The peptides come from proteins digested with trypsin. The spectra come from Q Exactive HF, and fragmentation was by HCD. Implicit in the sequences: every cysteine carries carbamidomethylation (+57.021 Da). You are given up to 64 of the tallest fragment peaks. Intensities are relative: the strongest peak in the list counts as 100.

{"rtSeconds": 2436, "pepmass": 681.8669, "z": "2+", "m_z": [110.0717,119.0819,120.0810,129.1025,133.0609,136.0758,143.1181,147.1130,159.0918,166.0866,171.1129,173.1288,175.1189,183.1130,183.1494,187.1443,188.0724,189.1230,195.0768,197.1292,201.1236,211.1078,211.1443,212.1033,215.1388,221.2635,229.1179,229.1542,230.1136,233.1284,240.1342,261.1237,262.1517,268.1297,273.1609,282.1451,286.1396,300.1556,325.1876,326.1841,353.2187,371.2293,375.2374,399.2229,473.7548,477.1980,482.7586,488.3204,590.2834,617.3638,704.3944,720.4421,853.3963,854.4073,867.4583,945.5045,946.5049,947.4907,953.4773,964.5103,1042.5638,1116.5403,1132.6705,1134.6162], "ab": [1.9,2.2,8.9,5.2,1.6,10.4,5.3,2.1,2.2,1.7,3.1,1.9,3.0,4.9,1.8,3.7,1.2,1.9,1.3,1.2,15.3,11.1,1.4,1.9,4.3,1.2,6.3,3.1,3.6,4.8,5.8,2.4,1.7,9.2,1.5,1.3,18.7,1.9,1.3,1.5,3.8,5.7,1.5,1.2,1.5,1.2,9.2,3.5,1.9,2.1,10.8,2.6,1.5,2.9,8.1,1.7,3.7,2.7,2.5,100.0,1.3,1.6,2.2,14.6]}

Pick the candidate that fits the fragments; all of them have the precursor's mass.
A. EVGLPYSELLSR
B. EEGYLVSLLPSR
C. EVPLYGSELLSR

A (EVGLPYSELLSR). Matching b and y ions: 13 for A, 2 for B and 8 for C.

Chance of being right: 0.99
Ions assigned: 136.08 = imm(Y), 143.12 = int(GL-CO), 171.11 = int(GL), 175.12 = y1, 183.15 = int(LP-CO), 201.12 = a2, 211.11 = b2-H2O, 211.14 = int(LP), 229.12 = b2, 233.13 = int(PY-CO), 261.12 = int(PY), 262.15 = y2, 268.13 = b3-H2O, 286.14 = b3, 371.23 = a4, 375.24 = y3, 399.22 = b4, 473.75 = y8-H2O 2+, 477.20 = int(PYSE), 482.76 = y8 2+, 488.32 = y4, 590.28 = int(PYSEL), 617.36 = y5, 704.39 = y6, 867.46 = y7, 946.50 = y8-H2O, 947.49 = y8-NH3, 964.51 = y8, 1134.62 = y10